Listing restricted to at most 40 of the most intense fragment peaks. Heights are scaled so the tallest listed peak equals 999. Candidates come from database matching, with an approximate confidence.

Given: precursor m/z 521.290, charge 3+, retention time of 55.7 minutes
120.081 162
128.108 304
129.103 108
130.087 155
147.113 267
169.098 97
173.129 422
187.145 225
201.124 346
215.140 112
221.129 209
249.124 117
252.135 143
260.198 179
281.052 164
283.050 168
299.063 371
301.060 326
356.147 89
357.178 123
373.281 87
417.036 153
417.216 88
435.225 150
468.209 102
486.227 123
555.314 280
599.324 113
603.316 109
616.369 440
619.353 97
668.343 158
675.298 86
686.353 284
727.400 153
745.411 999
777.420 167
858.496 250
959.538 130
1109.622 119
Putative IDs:
  VTFSPATIENELIK: 99%
Modifications: none
Chemical formula: C71H116N16O23
Explained intensity: 70%
Bond coverage: 9 of 13
Protein's organism: Homo sapiens
Fragment ions:
120.081 162 imm F
128.108 304 n/a
129.103 108 y1-H2O+
130.087 155 y1-NH3+
147.113 267 y1+
169.098 97 PA internal
173.129 422 a2+
187.145 225 y3++
201.124 346 b2+
215.140 112 TI internal
221.129 209 TF-CO internal
249.124 117 TF internal
252.135 143 n/a
260.198 179 y2+
281.052 164 n/a
283.050 168 n/a
299.063 371 n/a
301.060 326 n/a
356.147 89 n/a
357.178 123 IEN internal
373.281 87 y3+
417.036 153 n/a
417.216 88 b4-H2O+
435.225 150 b4+
468.209 102 n/a
486.227 123 n/a
555.314 280 y10-H2O++
599.324 113 y11-NH3++
603.316 109 b6+
616.369 440 y5+
619.353 97 n/a
668.343 158 n/a
675.298 86 n/a
686.353 284 b7-H2O+
727.400 153 y6-H2O+
745.411 999 y6+
777.420 167 n/a
858.496 250 y7+
959.538 130 y8+
1109.622 119 y10-H2O+

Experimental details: Biological source: Homo sapiens. Ion dissociation was performed by HCD.